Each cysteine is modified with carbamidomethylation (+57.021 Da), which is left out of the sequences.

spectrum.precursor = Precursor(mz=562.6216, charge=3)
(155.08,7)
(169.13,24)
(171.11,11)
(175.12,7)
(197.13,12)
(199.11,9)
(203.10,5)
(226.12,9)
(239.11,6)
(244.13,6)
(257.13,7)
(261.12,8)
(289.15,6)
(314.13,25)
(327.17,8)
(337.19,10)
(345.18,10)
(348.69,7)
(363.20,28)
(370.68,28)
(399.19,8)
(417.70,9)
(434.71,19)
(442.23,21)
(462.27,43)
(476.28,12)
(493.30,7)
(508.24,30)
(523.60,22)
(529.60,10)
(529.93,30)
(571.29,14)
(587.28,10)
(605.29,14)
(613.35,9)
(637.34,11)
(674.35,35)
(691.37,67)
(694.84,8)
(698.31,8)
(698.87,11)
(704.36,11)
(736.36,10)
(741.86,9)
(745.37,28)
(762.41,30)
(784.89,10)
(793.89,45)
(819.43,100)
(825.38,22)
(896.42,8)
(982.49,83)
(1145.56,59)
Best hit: VPTDKYYGAQTVRST (0.99)
Modified residues: none
Chemical formula: C74H116N20O25
Monoisotopic mass: 1684.8420 Da
Precursor mass error: +0.5 ppm
Share of listed intensity explained: 73%
Bond coverage: 11 of 14
Source protein: Fumarate hydratase, mitochondrial (Fh, P97807)
Species: Mus musculus
Observed mass: 1684.843 Da
Order not shown by the fragments: Q10-T11, R13-T15
Interpreted peaks:
- 819.43: y8
- 982.49: y9
- 691.37: y6
- 1145.56: y10
- 793.89: y14^2
- 462.27: y4
- 674.35: y6-17
- 508.24: int. TDKY
- 762.41: y7
- 745.37: y13^2
- 363.20: y3
- 314.13: int. PTD
- 169.13: a2
- 442.23: int. PTDK
- 605.29: int. PTDKY
- 197.13: b2
- 704.36: b6
- 171.11: int. PT-28
- 637.34: y11^2
- 529.60: y14^3
- 784.89: y14-18^2
- 345.18: int. TDK
- 337.19: y6-18^2
- 736.36: y13-18^2
- 199.11: int. PT
- 694.84: y12^2
- 327.17: int. TDK-18
- 257.13: int. GAQ
- 244.13: int. DK

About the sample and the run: The peptides under study were measured in the absence of a protease digestion step. Run on Q Exactive.